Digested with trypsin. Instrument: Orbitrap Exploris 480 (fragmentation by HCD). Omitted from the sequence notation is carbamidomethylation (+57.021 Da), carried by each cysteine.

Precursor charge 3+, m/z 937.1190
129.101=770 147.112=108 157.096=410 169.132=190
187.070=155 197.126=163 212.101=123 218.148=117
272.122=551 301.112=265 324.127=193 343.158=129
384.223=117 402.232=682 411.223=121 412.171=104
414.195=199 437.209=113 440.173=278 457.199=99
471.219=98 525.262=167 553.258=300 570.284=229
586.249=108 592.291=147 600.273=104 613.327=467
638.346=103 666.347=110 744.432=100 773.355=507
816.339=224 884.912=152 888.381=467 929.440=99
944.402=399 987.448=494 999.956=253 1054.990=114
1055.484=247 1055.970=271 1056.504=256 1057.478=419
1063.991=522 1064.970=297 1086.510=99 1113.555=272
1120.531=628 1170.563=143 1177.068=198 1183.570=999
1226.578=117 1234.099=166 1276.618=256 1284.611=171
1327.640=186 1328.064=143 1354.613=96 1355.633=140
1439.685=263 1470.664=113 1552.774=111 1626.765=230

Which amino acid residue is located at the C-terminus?
Lysine, written K.

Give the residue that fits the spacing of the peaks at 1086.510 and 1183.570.
The spacing of 97.060 matches proline (P), whose residue mass is 97.053.

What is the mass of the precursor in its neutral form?
2808.335 Da [(m/z − 1.00728) × 3].

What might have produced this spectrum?
GVDANLIQTEGRGEADPVVDCPNPSAK
Conf.: 99%
Alternatives: nothing close

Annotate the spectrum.
129.101 a2, 147.112 y1, 157.096 b2, 169.132 internal-PV-CO, 187.070 internal-DA, 197.126 internal-PV, 212.101 internal-PN, 218.148 y2, 272.122 b3, 301.112 internal-DAN, 343.158 b4, 384.223 y4-H2O, 402.232 y4, 411.223 internal-DPVV, 414.195 internal-DANL, 440.173 b5-NH3, 457.199 b5, 553.258 b6-NH3, 570.284 b6, 592.291 y11²⁺, 613.327 y6, 666.347 b7-NH3, 773.355 y7, 884.912 y17²⁺, 888.381 y8, 987.448 y9, 999.956 y19²⁺, 1063.991 y20²⁺, 1086.510 y10, 1120.531 y21²⁺, 1177.068 y22²⁺, 1183.570 y11, 1234.099 y23²⁺, 1626.765 b16

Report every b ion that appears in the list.
b2, b3, b4, b5, b6 and b16.

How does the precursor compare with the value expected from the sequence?
Expected m/z 937.1189; deviation +0.1 ppm.